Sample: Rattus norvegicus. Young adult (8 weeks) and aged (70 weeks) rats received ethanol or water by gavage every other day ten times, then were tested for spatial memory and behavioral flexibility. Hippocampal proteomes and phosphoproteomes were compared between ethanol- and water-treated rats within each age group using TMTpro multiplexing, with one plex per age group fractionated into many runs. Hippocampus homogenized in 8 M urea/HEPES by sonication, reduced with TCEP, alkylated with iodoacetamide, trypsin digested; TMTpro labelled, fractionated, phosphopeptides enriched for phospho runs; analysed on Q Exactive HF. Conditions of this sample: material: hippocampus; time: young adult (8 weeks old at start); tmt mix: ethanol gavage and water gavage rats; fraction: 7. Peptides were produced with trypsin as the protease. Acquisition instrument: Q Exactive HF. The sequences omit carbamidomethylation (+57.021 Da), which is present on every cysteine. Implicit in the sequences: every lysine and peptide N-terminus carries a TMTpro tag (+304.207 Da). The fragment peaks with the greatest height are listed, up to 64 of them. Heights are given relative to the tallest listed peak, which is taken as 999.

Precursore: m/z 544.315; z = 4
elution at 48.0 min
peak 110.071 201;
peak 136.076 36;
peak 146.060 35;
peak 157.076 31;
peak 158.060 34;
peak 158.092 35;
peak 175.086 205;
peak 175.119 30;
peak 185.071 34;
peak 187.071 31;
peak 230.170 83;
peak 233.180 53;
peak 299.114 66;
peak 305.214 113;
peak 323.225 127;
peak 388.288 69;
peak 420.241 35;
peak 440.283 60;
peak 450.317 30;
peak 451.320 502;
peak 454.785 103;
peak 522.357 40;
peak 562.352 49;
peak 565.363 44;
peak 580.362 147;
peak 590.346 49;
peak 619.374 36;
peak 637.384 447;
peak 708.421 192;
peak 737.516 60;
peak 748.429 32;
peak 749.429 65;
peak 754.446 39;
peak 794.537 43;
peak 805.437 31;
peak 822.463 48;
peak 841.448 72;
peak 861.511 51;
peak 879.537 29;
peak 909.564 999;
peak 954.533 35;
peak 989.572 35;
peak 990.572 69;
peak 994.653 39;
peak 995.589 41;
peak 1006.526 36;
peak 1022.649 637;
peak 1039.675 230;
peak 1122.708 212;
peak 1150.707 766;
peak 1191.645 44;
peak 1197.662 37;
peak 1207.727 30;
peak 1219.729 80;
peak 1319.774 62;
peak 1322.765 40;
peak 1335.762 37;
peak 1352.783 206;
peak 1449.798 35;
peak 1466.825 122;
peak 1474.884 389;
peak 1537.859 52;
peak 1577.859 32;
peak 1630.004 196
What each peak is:
ion	m/z
int(GE)	187.071
whole tag	305.214
y1	451.320
y2-H2O	562.352
y2	580.362
y3-H2O	619.374
y3	637.384
y4	708.421
b1	737.516
b2	794.537
y5-NH3	805.437
y5	822.463
b3	909.564
a4	994.653
y6-H2O	1006.526
b4	1022.649
a5	1122.708
b5	1150.707
b6-NH3	1335.762
b6	1352.783
b7-NH3	1449.798
b7	1466.825
b8	1537.859
b9-NH3	1577.859
Assignment: KGDLQW(ox)NAGEK 90%
Molecular formula: C78[13C]21H159N19[15N]6O28; Monoisotopic mass: 2173.2313 Da